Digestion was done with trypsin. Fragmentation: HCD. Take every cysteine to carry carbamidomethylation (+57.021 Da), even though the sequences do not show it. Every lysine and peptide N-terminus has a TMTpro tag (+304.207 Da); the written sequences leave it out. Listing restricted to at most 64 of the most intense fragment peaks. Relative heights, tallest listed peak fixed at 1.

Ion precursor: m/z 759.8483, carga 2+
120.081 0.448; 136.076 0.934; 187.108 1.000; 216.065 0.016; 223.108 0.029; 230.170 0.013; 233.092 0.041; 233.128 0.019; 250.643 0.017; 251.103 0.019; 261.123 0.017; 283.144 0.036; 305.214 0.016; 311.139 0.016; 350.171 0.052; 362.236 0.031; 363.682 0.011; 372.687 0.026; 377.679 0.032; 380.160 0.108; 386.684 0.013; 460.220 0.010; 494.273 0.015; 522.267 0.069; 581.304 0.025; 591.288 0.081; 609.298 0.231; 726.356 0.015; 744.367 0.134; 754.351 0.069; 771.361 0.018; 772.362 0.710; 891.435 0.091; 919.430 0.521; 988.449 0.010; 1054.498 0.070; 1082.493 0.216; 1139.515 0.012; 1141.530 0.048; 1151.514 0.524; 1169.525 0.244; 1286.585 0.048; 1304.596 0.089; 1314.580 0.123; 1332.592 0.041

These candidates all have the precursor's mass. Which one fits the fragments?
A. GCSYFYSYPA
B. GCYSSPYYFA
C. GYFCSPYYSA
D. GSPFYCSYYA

Which one? A, GCSYFYSYPA. Totals of matched b and y ions: 10 for A, 3 for B, 2 for C and 1 for D.

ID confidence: 0.99
Peak identities:
mz,ion
120.081,F immonium
136.076,Y immonium
187.108,y2
223.108,int SY-CO
233.092,int SY-H2O
233.128,int YP-CO
251.103,int SY
261.123,int YP
283.144,int YF-CO
305.214,tag ion
311.139,int YF
350.171,y3
362.236,b1
494.273,a2
522.267,b2
581.304,a3
591.288,b3-H2O
609.298,b3
744.367,a4
754.351,b4-H2O
772.362,b4
891.435,a5
919.430,b5
1054.498,a6
1082.493,b6
1141.530,a7
1151.514,b7-H2O
1169.525,b7
1304.596,a8
1314.580,b8-H2O
1332.592,b8